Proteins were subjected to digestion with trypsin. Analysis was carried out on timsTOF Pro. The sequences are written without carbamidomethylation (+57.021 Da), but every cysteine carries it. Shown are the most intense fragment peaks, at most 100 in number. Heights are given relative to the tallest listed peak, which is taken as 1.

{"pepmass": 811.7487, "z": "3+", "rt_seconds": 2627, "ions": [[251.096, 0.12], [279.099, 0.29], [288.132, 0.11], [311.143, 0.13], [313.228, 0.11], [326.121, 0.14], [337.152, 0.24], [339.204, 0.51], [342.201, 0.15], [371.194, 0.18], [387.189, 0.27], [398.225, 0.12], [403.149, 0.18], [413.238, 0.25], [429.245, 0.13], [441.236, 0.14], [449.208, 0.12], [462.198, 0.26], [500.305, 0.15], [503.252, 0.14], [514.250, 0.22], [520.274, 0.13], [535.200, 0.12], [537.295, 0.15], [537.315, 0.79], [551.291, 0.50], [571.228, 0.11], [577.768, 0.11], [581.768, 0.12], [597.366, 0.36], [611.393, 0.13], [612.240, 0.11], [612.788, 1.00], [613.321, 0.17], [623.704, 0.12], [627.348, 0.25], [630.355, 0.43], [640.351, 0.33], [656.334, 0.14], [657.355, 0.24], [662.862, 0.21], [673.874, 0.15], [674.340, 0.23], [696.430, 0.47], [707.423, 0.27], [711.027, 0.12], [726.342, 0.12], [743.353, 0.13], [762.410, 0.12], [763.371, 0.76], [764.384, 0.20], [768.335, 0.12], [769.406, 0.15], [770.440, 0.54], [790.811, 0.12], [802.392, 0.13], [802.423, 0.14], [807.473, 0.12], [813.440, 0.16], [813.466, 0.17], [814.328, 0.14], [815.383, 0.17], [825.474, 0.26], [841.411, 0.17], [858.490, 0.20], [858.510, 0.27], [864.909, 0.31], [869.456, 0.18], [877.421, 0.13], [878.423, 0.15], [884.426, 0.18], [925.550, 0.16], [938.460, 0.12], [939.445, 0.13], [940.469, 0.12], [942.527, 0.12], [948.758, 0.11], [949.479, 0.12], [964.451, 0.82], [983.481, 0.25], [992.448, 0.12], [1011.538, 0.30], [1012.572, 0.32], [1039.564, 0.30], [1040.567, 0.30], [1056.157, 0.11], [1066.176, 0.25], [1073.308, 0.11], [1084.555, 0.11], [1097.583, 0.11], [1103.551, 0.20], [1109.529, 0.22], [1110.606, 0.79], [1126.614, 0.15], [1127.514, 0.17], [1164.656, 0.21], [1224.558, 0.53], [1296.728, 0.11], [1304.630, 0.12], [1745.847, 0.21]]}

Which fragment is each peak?
| m/z | ion |
|---|---|
| 551.291 | y4 |
| 763.371 | y6 +PD |
| 877.421 | y7 +N |
| 964.451 | y8 +S |
| 1127.514 | y9 +Y |
| 1224.558 | y10 +P |
| 612.788 | y10^2+ |
| 597.366 | b6 |
| 696.430 | b7 +V |
| 825.474 | b8 +E |
| 1039.564 | b10 +VD |
| 1110.606 | b11 +A |
| 807.473 | b8-H2O |
| 342.201 | internal ELV |
| 371.194 | internal LGAE |
| 413.238 | internal AELV |
| 462.198 | internal PYSN |
| 1040.567 | b10 13C |

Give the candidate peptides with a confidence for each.
LLGAELVEVDAVPYSNPDNYVR, probability 0.99

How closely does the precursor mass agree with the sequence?
Calculation gives m/z 811.7481, hence an error of +0.8 ppm.

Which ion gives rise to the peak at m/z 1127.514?
m/z 1127.514 represents y9, namely the last 9 residues (YSNPDNYVR), charge 1+.

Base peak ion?
m/z 612.788: y10^2+, the last 10 residues (PYSNPDNYVR), charge 2+.